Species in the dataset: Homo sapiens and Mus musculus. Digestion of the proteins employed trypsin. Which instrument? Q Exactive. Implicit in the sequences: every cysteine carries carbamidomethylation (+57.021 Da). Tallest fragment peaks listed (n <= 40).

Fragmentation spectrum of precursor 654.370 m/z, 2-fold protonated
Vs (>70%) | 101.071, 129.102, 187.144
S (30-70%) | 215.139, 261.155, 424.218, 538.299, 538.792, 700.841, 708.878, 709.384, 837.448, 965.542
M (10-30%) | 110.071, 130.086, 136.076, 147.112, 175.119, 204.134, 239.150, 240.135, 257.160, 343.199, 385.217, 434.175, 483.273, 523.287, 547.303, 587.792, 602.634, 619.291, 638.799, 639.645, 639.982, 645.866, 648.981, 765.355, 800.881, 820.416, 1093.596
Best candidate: TLQKQSVVYGGK, 99%
Modified residues: none
Molecular formula: C58H98N16O18
Calculated monoisotopic mass: 1306.7245 Da
Intensity explained: 70%
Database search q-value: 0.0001
Assigned peaks:
147.112,y1
204.134,y2
261.155,y3
424.218,y4
523.287,y5
709.384,y7
837.448,y8
965.542,y9
483.273,y9²⁺
1093.596,y10
547.303,y10²⁺
215.139,b2
343.199,b3
129.102,y1-H2O
130.086,y1-NH3
820.416,y8-NH3
538.299,y10-H2O²⁺
538.792,y10-NH3²⁺
187.144,a2
257.160,internal QK
385.217,internal QKQ
101.071,Imm-Q
136.076,Imm-Y